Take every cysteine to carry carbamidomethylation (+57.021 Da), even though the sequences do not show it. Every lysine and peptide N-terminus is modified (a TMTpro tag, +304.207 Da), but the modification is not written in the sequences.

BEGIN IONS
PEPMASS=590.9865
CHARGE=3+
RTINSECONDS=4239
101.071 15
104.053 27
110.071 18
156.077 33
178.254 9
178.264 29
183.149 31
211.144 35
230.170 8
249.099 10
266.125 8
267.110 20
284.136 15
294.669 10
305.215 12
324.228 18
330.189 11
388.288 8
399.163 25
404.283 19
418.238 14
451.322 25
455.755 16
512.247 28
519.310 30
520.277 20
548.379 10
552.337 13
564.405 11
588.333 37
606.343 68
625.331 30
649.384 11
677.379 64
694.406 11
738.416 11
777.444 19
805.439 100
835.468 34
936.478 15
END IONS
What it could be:
1. VDSAQMPLILDQH, probability 99%
Modified residues: only the fixed ones
Molecular formula: C71[13C]7H128N18[15N]2O24S
Mass error: +4.0 ppm
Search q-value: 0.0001
Taxon: Mus musculus
Measured neutral mass: 1769.938 Da
Order not fixed by the main ion series: none
Peak assignments:
m/z 101.071: Imm-Q
m/z 104.053: Imm-M
m/z 110.071: Imm-H
m/z 156.077: y1+
m/z 183.149: internal PL-CO
m/z 211.144: internal PL
m/z 266.125: y2-H2O+
m/z 267.110: y2-NH3+
m/z 284.136: y2+
m/z 305.215: cleaved tag
m/z 324.228: internal PLI
m/z 399.163: y3+
m/z 404.283: b1+
m/z 418.238: y7++
m/z 512.247: y4+
m/z 519.310: b2+
m/z 552.337: internal PLILD
m/z 588.333: b3-H2O+
m/z 606.343: b3+
m/z 625.331: y5+
m/z 649.384: a4+
m/z 677.379: b4+
m/z 738.416: y6+
m/z 777.444: a5+
m/z 805.439: b5+
m/z 835.468: y7+
m/z 936.478: b6+

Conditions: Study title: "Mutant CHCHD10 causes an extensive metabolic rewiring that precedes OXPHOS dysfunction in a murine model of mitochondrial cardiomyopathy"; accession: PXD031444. Sample from Mus musculus. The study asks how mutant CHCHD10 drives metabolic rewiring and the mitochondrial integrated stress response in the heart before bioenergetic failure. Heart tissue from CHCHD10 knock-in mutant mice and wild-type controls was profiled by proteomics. Recorded for this sample: material: heart. The digestion used trypsin. Instrument used: Orbitrap Fusion Lumos. Fragmentation used: HCD.